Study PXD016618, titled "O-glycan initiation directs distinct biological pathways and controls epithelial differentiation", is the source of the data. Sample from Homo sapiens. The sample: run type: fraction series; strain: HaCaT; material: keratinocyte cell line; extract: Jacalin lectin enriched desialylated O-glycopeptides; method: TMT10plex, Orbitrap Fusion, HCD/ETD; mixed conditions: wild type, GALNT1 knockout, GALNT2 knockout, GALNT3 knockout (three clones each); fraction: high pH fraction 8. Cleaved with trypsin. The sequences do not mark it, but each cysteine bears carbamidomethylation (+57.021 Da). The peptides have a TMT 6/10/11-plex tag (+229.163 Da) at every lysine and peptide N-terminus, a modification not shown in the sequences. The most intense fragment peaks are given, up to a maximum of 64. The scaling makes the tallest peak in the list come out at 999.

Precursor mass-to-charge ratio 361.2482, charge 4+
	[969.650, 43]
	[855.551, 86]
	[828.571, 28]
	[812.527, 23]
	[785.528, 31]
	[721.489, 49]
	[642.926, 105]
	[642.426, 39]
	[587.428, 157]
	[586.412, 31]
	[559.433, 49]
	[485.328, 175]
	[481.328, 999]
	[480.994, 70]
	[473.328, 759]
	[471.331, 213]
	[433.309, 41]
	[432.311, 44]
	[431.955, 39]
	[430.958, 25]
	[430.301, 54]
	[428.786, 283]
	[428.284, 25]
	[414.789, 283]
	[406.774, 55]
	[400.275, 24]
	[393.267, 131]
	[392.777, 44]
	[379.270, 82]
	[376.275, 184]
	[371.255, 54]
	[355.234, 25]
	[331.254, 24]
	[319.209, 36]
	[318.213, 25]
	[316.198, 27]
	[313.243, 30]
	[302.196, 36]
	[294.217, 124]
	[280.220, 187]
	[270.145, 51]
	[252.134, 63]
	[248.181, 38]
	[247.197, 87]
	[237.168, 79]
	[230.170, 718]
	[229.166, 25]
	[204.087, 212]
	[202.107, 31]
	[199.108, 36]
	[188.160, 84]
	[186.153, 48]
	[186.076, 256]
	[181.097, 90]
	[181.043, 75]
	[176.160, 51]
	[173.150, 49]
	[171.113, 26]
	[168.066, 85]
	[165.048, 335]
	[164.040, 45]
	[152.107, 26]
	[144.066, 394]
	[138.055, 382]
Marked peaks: 230.170 is intact tag; 237.168 is y2(2+); 252.134 is int. PTA-H2O; 270.145 is int. PTA; 294.217 is b1(2+); 376.275 is y1; 393.267 is b3(2+); 428.786 is b4(2+); 473.328 is y2; 481.328 is prec(3+); 485.328 is b5(2+); 559.433 is a1; 586.412 is y3; 587.428 is b1; 721.489 is prec(2+); 785.528 is b3; 855.551 is y6; 969.650 is b5
Rank 1: KPTAIPK [0.95]
Modified residues: only the fixed ones
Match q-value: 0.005
Species: Homo sapiens
Order taken from the database: P2-T3